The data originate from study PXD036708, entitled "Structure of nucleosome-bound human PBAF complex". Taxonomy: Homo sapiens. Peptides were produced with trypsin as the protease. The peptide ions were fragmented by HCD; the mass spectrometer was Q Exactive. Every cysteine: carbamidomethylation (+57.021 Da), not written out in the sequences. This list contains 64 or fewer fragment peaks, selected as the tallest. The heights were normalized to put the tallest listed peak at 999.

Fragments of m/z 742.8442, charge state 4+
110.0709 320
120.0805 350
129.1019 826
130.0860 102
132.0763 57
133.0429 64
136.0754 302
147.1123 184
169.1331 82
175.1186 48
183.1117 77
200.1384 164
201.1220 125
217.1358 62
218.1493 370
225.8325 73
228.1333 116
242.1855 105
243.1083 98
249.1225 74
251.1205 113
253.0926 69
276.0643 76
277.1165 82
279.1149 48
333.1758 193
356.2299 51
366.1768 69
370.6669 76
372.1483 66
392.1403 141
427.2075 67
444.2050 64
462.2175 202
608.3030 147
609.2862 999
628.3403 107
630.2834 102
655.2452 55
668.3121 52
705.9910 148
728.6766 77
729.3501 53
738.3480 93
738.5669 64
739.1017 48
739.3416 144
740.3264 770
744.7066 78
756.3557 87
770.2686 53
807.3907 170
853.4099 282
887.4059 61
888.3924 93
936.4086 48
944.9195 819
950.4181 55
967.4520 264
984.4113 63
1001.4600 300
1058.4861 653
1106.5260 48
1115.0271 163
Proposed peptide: LKNQEYETLDHLECDLNLMFEN[+0.9840]AK
Estimated confidence: 99%
PTMs: deamidation on N22 | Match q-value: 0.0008 | Observed mass: 2967.348 Da | Residues the ladder does not order: L1-K2, Q4-E13
Ions assigned:
110.0709 320 [imm(H)]
120.0805 350 [imm(F)]
129.1019 826 [y1-H2O]
130.0860 102 [y1-NH3]
132.0763 57 [unassigned]
133.0429 64 [imm(C(cam))]
136.0754 302 [imm(Y)]
147.1123 184 [y1]
169.1331 82 [unassigned]
175.1186 48 [unassigned]
183.1117 77 [unassigned]
200.1384 164 [y2-H2O]
201.1220 125 [y2-NH3]
217.1358 62 [unassigned]
218.1493 370 [y2]
225.8325 73 [unassigned]
228.1333 116 [internal LN]
242.1855 105 [b2]
243.1083 98 [internal NQ]
249.1225 74 [internal FE-CO]
251.1205 113 [internal MF-CO]
253.0926 69 [internal DH]
276.0643 76 [internal CD]
277.1165 82 [internal FE]
279.1149 48 [internal MF]
333.1758 193 [y3]
356.2299 51 [b3]
366.1768 69 [internal LDH]
370.6669 76 [y6++]
372.1483 66 [internal NQE]
392.1403 141 [unassigned]
427.2075 67 [y7++]
444.2050 64 [y4-H2O]
462.2175 202 [y4]
608.3030 147 [unassigned]
609.2862 999 [y5]
628.3403 107 [unassigned]
630.2834 102 [b15+++]
655.2452 55 [unassigned]
668.3121 52 [unassigned]
705.9910 148 [b17+++]
728.6766 77 [unassigned]
729.3501 53 [unassigned]
738.3480 93 [parent-H2O++++]
738.5669 64 [unassigned]
739.1017 48 [unassigned]
739.3416 144 [unassigned]
740.3264 770 [y6]
744.7066 78 [unassigned]
756.3557 87 [unassigned]
770.2686 53 [unassigned]
807.3907 170 [b13++]
853.4099 282 [y7]
887.4059 61 [b14++]
888.3924 93 [unassigned]
936.4086 48 [b15-NH3++]
944.9195 819 [b15++]
950.4181 55 [y8-NH3]
967.4520 264 [y8]
984.4113 63 [unassigned]
1001.4600 300 [b16++]
1058.4861 653 [b17++]
1106.5260 48 [unassigned]
1115.0271 163 [b18++]